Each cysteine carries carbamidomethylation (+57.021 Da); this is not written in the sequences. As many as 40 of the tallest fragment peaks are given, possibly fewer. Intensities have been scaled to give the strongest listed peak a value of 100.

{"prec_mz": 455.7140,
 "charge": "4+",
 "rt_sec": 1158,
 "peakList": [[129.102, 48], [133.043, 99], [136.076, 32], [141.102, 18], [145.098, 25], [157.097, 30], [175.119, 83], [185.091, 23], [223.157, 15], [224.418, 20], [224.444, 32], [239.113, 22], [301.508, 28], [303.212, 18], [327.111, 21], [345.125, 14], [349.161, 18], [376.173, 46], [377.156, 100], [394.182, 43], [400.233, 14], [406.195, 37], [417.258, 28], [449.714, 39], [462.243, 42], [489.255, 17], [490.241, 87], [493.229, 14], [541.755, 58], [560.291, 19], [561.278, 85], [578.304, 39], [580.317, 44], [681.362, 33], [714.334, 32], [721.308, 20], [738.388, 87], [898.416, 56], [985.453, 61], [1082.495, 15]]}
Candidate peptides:
#1 QQHIACPSCGTYNKR [0.99]
Modified residues: only the fixed ones; Chemical formula: C74H118N26O24S2; Calculated mass: 1818.8254 Da; Error: +0.8 ppm; From protein: Large ribosomal subunit protein bL32 (rpmF, A0ABY6ICC6); Residues: 38-52; Protein's organism: Streptomyces peucetius
Explained peaks: 175.119 y1 +R, 303.212 y2 +K, 417.258 y3 +N, 580.317 y4 +Y, 681.362 y5 +T, 738.388 y6 +G, 898.416 y7 +C, 449.714 y7++, 985.453 y8 +S, 493.229 y8++, 1082.495 y9 +P, 541.755 y9++, 394.182 b3 +QQH, 578.304 b5 +IA, 400.233 y3-NH3, 239.113 b2-H2O, 376.173 b3-H2O, 377.156 b3-NH3, 489.255 b4-H2O, 490.241 b4-NH3, 560.291 b5-H2O, 561.278 b5-NH3, 721.308 b6-NH3, 157.097 PS-CO internal, 185.091 PS internal, 327.111 CPS-H2O internal, 345.125 CPS internal, 133.043 Imm-C(cam), 136.076 Imm-Y

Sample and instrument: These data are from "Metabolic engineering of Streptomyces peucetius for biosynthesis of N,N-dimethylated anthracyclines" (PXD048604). The origin of the sample is Streptomyces peucetius subsp. caesius. enzyme=trypsin. Data were collected with HCD fragmentation on Q Exactive HF.